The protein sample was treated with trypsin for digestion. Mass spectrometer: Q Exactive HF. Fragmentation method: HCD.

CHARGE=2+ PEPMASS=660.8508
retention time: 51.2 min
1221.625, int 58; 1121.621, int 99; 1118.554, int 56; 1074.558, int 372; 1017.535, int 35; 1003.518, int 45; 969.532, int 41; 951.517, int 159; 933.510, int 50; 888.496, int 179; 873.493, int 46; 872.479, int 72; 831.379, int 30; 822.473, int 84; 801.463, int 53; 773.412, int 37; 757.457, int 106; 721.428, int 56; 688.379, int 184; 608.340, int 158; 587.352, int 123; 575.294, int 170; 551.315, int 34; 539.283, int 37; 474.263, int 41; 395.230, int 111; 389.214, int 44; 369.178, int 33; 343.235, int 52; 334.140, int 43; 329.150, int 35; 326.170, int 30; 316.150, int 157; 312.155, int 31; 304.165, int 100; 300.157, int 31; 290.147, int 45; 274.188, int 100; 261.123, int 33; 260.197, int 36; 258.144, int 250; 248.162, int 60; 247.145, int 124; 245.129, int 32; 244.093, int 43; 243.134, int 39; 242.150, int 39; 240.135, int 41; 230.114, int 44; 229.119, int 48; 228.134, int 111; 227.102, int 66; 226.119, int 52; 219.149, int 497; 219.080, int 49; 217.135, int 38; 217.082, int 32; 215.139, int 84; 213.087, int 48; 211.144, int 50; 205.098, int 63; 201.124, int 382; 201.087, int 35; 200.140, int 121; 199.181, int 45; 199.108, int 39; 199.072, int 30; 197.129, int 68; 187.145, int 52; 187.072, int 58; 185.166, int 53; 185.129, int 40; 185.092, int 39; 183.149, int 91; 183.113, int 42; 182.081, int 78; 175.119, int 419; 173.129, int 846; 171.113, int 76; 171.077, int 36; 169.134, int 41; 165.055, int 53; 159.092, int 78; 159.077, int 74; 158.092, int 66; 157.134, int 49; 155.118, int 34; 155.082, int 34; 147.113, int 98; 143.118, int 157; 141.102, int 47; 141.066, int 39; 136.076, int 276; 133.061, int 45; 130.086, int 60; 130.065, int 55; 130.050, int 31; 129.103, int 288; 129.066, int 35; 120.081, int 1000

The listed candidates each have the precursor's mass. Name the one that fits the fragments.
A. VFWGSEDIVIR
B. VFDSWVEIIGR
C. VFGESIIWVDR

VFGESIIWVDR, candidate C. The b and y ion matches total 4 for A, 5 for B and 12 for C.

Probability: 99%
Fragment annotation: 120.081 imm F | 158.092 y_1-NH3 | 159.092 imm W | 175.119 y_1 | 219.149 a_2 | 247.145 b_2 | 290.147 y_2 | 304.165 b_3 | 334.140 internal FGE | 389.214 y_3 | 575.294 y_4 | 688.379 y_5 | 801.463 y_6 | 888.496 y_7 | 1017.535 y_8 | 1074.558 y_9 | 1221.625 y_10